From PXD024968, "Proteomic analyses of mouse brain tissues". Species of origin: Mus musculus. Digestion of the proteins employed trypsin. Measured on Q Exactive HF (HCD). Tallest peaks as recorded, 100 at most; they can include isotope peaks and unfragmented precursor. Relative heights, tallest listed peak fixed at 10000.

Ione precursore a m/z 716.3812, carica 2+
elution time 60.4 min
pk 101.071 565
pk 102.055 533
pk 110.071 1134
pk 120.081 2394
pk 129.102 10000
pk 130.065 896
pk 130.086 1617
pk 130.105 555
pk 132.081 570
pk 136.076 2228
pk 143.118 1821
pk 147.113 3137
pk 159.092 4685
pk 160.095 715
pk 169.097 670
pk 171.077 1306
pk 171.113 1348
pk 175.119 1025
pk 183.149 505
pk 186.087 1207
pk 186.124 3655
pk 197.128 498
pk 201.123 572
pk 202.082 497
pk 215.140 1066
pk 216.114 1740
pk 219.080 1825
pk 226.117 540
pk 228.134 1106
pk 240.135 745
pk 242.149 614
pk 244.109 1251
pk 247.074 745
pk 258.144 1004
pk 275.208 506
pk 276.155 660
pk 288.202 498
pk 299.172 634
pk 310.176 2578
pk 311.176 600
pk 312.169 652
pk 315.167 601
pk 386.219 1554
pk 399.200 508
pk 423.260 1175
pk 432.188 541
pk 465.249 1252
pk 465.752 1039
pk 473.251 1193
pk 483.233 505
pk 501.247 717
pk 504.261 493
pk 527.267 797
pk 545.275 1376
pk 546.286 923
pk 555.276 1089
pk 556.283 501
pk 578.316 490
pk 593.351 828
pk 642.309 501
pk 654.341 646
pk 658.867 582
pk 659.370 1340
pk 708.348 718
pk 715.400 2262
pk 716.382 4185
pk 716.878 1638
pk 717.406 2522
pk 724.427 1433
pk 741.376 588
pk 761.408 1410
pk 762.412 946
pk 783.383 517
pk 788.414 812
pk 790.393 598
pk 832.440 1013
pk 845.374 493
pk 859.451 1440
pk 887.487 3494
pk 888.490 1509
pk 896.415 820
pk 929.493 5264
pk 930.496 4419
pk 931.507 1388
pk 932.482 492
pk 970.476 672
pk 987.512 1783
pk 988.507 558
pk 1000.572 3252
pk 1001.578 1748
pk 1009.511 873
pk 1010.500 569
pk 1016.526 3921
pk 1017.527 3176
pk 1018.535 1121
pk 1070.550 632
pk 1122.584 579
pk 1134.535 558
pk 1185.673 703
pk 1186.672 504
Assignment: DMGKLYSTILYK (very high)
Mods: none
Molecular formula: C66H106N14O19S
Monoisotopic mass: 1430.7479 Da
Precursor mass error: -0.1 ppm
Intensity explained: 36%
Bonds covered: 9 of 11
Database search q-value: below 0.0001
Residues the ladder does not order: G3-K4, S7-T8
Interpreted peaks:
129.10 → y1-H2O+
716.38 → parent++
887.49 → y7+
1000.57 → y8+
147.11 → y1+
310.18 → y2+
136.08 → imm Y
219.08 → a2+
1001.58 → y8+ iso1
716.88 → parent++ iso1
130.09 → y1-NH3+
888.49 → y7+ iso1
724.43 → y6+
545.28 → b5+
423.26 → y3+
1009.51 → b9+
593.35 → y10++
896.42 → b8+
527.27 → b5-H2O+
247.07 → b2+
708.35 → b6+
1185.67 → y10+
658.87 → y11++
1122.58 → b10+
130.11 → y1-H2O+ iso1
432.19 → b4+
1186.67 → y10+ iso1